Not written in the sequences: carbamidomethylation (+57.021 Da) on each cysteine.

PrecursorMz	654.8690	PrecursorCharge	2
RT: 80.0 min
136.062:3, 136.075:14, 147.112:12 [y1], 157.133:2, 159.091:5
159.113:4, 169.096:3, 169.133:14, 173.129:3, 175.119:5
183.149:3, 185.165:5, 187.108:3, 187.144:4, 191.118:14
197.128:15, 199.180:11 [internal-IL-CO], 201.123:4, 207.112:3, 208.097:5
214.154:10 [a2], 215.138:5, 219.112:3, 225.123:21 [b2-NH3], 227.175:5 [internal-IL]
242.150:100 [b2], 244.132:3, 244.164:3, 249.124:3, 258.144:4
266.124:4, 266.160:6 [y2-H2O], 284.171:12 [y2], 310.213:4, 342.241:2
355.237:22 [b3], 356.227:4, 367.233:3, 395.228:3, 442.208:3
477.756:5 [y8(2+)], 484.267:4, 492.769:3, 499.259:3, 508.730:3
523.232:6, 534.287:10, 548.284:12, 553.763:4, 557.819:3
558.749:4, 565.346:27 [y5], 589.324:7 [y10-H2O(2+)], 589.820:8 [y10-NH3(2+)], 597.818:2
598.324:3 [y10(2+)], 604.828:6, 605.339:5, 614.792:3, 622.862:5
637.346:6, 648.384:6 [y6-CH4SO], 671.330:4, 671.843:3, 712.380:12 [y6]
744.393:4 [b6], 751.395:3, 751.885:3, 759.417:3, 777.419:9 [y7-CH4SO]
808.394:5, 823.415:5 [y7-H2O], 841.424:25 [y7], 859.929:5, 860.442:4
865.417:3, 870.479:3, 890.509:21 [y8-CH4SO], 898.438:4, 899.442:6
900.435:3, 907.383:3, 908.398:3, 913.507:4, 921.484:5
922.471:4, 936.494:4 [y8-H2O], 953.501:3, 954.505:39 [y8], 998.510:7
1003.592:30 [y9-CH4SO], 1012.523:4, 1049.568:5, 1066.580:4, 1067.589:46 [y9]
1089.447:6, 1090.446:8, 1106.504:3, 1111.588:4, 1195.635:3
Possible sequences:
1) LQILEM(+15.99)PLAHK (very high)
Formula: C59H101N15O16S; Calculated monoisotopic mass: 1307.7271 Da; Precursor error: -2.8 ppm; Cleavages seen: 8 of 10; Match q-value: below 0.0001; Measured neutral mass: 1307.723 Da; Order not fixed by the main ion series: P7-A9

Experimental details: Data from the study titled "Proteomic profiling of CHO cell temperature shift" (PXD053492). Material from Cricetulus griseus was analysed. Sample details: strain: CHO-K1 (monoclonal antibody producing); material: cells; medium: SFM-II; treatment: 37 °C (no shift). enzyme=trypsin. MS2 spectra: HCD, acquired on Orbitrap Eclipse.